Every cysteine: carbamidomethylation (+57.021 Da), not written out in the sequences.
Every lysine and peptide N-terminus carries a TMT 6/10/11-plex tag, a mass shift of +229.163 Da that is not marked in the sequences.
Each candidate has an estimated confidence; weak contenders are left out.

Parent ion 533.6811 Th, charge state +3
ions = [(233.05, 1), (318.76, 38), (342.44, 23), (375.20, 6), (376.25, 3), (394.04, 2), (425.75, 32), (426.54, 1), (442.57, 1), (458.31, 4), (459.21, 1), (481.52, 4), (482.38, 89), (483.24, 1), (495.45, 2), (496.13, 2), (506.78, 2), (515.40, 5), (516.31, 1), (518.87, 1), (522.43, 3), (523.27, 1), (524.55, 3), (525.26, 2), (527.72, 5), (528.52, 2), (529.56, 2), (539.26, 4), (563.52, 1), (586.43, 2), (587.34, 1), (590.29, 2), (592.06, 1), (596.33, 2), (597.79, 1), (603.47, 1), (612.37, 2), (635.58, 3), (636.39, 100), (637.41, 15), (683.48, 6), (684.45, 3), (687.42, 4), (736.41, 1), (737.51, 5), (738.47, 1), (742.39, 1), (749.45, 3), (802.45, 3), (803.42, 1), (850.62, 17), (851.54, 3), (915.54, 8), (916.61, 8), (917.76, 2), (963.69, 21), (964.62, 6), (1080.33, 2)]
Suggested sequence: LPTPVLLPYK
Estimated confidence: 0.99
Formula: C73[13C]8H133N13[15N]2O17 | Error: +0.1 ppm | Intensity explained: 75% | Species: Homo sapiens
Ions assigned: 318.76 y3++; 375.20 y4++; 425.75 b6++; 481.52 y6++; 482.38 b7++; 527.72 precursor-H2O+++; 539.26 y2; 636.39 y3; 637.41 y3 isotope; 737.51 b5; 738.47 b5 isotope; 749.45 y4; 850.62 b6; 851.54 b6 isotope; 963.69 b7; 964.62 b7 isotope

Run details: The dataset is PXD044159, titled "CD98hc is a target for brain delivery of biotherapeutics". The sample derives from Homo sapiens. Digestion was done with trypsin. The spectra come from Orbitrap Fusion, and fragmentation was by CID. MS2 resolution: low (0.5 m/z tolerance).